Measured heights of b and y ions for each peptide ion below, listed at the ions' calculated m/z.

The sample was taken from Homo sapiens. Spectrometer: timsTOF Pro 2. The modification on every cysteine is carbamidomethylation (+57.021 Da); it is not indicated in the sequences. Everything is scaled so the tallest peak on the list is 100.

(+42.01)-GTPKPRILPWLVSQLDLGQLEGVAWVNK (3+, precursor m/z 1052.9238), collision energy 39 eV
714.878 : 100 "y13^2"
617.341 : 91 "y5"
773.430 : 79 "y7"
546.303 : 76 "y4"
651.390 : 73 "b11^2"
1071.607 : 68 "b19^2"
1200.637 : 68 "y11"
1126.607 : 61 "y20^2"
1007.578 : 59 "b18^2"
865.012 : 56 "b15^2"
808.470 : 50 "b14^2"
1015.557 : 50 "y9"
1192.670 : 31 "b21^2"
700.924 : 29 "b12^2"
902.473 : 26 "y8"

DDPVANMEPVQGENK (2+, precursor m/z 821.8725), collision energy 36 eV
575.278 : 100 "y5"
743.303 : 85 "b7"
328.114 : 76 "b3"
872.345 : 67 "b8"
498.219 : 66 "b5"
447.220 : 59 "y4"
427.182 : 57 "b4"
612.262 : 55 "b6"
900.442 : 48 "y8"
1031.483 : 48 "y9"
771.400 : 43 "y7"
1145.526 : 37 "y10"
1315.631 : 29 "y12"
1216.563 : 15 "y11"

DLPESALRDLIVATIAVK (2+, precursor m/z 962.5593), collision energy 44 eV
246.181 : 100 "y2"
701.456 : 98 "y7"
317.218 : 94 "y3"
531.350 : 89 "y5"
1042.651 : 69 "y10"
613.283 : 68 "b6"
602.387 : 65 "y6"
997.495 : 65 "b9"
1322.731 : 62 "b12"
814.540 : 55 "y8"
1382.873 : 54 "y13"
542.246 : 50 "b5"
1110.579 : 50 "b10"
430.302 : 50 "y4"
1311.836 : 49 "y12"
1494.816 : 49 "b14"
1223.663 : 48 "b11"
927.624 : 47 "y9"
1393.769 : 44 "b13"
726.367 : 44 "b7"
882.468 : 42 "b8"
1678.937 : 15 "b16"
1607.900 : 7 "b15"

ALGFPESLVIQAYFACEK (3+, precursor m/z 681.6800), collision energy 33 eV
242.150 : 100 "b3"
817.355 : 95 "y6"
888.392 : 90 "y7"
1389.741 : 87 "b13"
914.498 : 83 "b9"
1129.535 : 77 "y9"
827.911 : 75 "y14^2"
702.346 : 68 "b7"
436.186 : 66 "y3"
1016.451 : 66 "y8"
1027.582 : 66 "b10"
815.430 : 44 "b8"
654.292 : 41 "y5"
389.218 : 40 "b4"
507.223 : 21 "y4"